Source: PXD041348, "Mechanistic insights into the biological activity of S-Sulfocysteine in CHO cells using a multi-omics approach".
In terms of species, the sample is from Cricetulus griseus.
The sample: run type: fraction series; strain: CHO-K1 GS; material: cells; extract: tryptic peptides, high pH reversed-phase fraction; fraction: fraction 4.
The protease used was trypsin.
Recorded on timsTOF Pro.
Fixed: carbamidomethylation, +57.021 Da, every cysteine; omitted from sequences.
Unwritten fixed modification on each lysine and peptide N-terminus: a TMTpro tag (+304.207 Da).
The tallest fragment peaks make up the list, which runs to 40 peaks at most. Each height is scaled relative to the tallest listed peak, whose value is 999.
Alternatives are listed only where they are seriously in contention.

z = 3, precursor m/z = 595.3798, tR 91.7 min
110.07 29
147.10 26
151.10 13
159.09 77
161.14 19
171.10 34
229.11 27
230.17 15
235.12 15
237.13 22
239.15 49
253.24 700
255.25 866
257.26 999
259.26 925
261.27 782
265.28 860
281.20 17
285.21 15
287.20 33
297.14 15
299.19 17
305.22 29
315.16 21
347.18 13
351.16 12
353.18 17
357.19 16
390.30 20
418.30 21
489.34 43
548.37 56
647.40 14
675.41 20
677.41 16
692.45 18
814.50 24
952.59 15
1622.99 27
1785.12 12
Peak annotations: 159.09 -> Imm-W, 305.22 -> intact tag, 390.30 -> a1, 418.30 -> b1, 489.34 -> b2, 548.37 -> y2, 675.41 -> b3, 677.41 -> y3
Assignment: LAWKEPK - high
Mods: only the fixed ones; Precursor error: -0.1 ppm; Intensity explained: 5%; Neutral mass: 1783.118 Da; Residues whose order the peaks leave open: P6-K7